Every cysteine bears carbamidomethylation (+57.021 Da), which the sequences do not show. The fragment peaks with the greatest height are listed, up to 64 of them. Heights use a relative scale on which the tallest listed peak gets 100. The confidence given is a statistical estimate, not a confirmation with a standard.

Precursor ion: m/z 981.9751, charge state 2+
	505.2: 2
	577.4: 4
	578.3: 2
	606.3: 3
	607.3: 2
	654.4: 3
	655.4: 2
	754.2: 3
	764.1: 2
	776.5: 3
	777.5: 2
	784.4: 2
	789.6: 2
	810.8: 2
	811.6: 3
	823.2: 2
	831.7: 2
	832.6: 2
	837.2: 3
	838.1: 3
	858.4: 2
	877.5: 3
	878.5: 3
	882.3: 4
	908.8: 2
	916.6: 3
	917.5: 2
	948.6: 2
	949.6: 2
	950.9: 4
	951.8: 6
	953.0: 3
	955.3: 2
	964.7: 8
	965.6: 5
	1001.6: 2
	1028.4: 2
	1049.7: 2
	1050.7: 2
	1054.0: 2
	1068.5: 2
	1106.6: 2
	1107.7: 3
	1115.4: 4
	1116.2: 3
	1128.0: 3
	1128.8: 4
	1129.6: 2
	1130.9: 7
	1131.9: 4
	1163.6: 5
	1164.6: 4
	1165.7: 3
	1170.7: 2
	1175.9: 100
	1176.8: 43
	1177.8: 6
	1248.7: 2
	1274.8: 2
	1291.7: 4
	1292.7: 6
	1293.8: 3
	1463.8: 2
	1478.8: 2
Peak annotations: 505.2: y4+; 606.3: y5+; 776.5: y7+; 877.5: y8+; 948.6: y9+; 1163.6: y12+; 1291.7: y13+; 654.4: b6-H2O+; 1068.5: b11-H2O+
Call: DWLASVQGGTATGLTNTDR
Chance of being right: 90%
Alternatives: none close
Modifications: none; Molecular formula: C82H131N25O31; Calculated monoisotopic mass: 1961.9443 Da; Matched intensity: 8%; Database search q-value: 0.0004; Source protein: NAD(P)-binding domain-containing protein (CHLRE_13g608000v5, A0A2K3D1L4); Location: 52-70; Precursor neutral mass: 1961.936 Da

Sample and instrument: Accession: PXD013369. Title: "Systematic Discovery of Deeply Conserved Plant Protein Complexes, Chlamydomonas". The biological material was derived from Chlamydomonas reinhardtii. Conditions of this sample: run type: fraction series; strain: UTEX 2337 (cell wall-less); material: whole cells; extract: nuclear extract (CelLytic PN kit); method: size exclusion fractionation (BioSep-SEC-s4000), Orbitrap Fusion; fraction: 34. The protease here was trypsin. Fragment masses are of low resolution, good to about 0.5 m/z.